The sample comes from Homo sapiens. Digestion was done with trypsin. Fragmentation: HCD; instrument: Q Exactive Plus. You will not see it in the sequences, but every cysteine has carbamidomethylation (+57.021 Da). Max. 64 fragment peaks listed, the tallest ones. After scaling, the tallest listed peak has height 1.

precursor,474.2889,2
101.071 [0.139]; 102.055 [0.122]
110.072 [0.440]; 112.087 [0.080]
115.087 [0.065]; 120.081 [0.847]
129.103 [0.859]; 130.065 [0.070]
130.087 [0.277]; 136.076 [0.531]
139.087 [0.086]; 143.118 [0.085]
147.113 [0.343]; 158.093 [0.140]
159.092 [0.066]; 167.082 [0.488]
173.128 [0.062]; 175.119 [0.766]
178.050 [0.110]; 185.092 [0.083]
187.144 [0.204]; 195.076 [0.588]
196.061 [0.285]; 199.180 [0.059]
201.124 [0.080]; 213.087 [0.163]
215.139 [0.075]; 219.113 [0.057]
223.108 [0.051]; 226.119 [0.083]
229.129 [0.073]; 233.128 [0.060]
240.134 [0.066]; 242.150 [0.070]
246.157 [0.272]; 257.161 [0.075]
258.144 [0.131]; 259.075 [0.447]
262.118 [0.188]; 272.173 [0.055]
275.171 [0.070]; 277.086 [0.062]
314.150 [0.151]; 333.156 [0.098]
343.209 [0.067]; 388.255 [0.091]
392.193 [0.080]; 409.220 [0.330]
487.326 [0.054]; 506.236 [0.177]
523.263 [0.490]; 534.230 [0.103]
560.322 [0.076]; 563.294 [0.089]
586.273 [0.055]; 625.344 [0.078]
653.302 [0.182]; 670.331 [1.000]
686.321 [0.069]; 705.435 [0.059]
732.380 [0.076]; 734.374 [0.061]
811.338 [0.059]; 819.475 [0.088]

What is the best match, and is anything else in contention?
KNFAVLQK (prob. 0.99)

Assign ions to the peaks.
imm Q = 101.071, imm F = 120.081, y1-H2O+ = 129.103, y1-NH3+ = 130.087, y1+ = 147.113, b2-NH3+ = 226.119, y2-H2O+ = 257.161, y2-NH3+ = 258.144, y2+ = 275.171, y3+ = 388.255, y4+ = 487.326, b5+ = 560.322, y6+ = 705.435, y7+ = 819.475

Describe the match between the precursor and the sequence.
The error is +3.4 ppm relative to the theoretical m/z of 474.2873.